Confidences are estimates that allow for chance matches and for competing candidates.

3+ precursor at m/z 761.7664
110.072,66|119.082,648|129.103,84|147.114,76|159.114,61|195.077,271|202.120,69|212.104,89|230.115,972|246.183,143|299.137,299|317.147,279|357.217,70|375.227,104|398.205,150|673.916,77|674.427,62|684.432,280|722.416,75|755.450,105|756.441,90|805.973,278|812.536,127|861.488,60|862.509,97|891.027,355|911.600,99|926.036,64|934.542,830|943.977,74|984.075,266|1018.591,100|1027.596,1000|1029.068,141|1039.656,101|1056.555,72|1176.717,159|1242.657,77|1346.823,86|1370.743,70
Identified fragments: y1 147.114 | y2 246.183 | y3 375.227 | y6 684.432 | y7 812.536 | y8 911.600 | y9 1039.656 | y10 1176.717 | y12 1346.823 | y12++ 673.916 | y13++ 755.450 | y14++ 805.973 | y15++ 862.509 | y16++ 891.027 | y17++ 934.542 | y18++ 984.075 | y19++ 1027.596 | b2 230.115 | b3 317.147 | y1-H2O 129.103 | y3-H2O 357.217 | y17-NH3++ 926.036 | y19-H2O++ 1018.591 | b2-H2O 212.104 | b3-H2O 299.137 | b4-H2O 398.205 | a2 202.120 | immonium H 110.072
Shortlist:
1. TQSVSGITYGLHQVKPLVEVK	99%
Elemental formula: C103H171N27O31
Share of listed intensity explained: 79%
Bonds covered: 16 of 20
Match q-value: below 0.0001
From protein: Bacteriocin (C3Y92_07770, A0A4P6HJ62)
Order taken from the database: T1-Q2, G10-L11, P16-V18

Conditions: The sample: material: cells; genotype: wild type; treatment: electron donor: methanol; dose: 20 mM; medium: sulfate basal medium with cobalt and vitamin B12; time: mid-exponential phase. Peptides were produced with trypsin as the protease. Spectra from Orbitrap Exploris 480, fragmentation method HCD.